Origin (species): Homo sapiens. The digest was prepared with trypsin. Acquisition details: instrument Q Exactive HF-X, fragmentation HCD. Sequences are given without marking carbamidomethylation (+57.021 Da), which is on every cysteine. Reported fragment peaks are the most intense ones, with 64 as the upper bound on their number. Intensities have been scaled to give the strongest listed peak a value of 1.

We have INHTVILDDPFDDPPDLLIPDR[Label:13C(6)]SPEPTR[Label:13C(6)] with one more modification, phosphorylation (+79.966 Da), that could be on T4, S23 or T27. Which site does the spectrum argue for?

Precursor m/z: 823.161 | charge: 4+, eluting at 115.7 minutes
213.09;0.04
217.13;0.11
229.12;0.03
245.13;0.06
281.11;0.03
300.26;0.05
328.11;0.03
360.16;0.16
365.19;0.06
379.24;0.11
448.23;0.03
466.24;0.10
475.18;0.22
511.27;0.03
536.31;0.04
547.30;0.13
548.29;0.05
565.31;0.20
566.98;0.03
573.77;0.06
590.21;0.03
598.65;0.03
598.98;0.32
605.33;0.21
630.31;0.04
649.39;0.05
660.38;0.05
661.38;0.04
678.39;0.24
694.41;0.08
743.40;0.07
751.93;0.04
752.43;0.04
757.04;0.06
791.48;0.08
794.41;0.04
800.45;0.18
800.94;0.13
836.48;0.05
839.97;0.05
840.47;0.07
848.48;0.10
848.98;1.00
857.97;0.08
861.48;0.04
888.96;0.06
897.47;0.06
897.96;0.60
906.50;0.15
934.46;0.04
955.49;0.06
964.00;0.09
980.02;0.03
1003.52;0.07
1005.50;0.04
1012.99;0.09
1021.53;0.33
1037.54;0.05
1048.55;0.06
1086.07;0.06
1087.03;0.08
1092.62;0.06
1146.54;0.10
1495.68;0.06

Judged by y3 at 379.24 and y5 at 605.33, the fit is to S23 and not to T27. The evidence from y15^3+ at 598.98, y15^2+ at 897.96 and b9 at 1021.53 fits S23 and not T4. site: S23 | peptide: INHTVILDDPFDDPPDLLIPDR[Label:13C(6)]S[Phospho]PEPTR[Label:13C(6)].

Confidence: secure
Fragment annotation:
m/z 213.09: int(DP)
m/z 217.13: int(PF-28)
m/z 229.12: int(LD)
m/z 245.13: int(PF)
m/z 328.11: int(DDP)
m/z 360.16: int(DPF)
m/z 365.19: b3
m/z 379.24: y3
m/z 448.23: b4-18
m/z 466.24: b4
m/z 475.18: int(DDPF)
m/z 511.27: b9^2+
m/z 547.30: b5-18
m/z 565.31: b5
m/z 573.77: y9^2+
m/z 598.98: y15^3+
m/z 605.33: y5
m/z 630.31: y10^2+
m/z 649.39: int(PPDLLI)
m/z 660.38: b6-18
m/z 678.39: b6
m/z 694.41: y12-98^2+
m/z 743.40: y12^2+
m/z 751.93: y13-98^2+
m/z 752.43: y13-98^2+ isotope
m/z 757.04: y19^3+
m/z 791.48: b7
m/z 800.45: y14-98^2+
m/z 836.48: y7-98
m/z 848.98: y15-98^2+
m/z 888.96: y15-18^2+
m/z 897.96: y15^2+
m/z 906.50: b8
m/z 934.46: y7
m/z 955.49: y16^2+
m/z 964.00: y17-98^2+
m/z 1003.52: b9-18
m/z 1012.99: y17^2+
m/z 1021.53: b9
m/z 1037.54: y18-98^2+
m/z 1048.55: y9-98
m/z 1086.07: y19-98^2+
m/z 1146.54: y9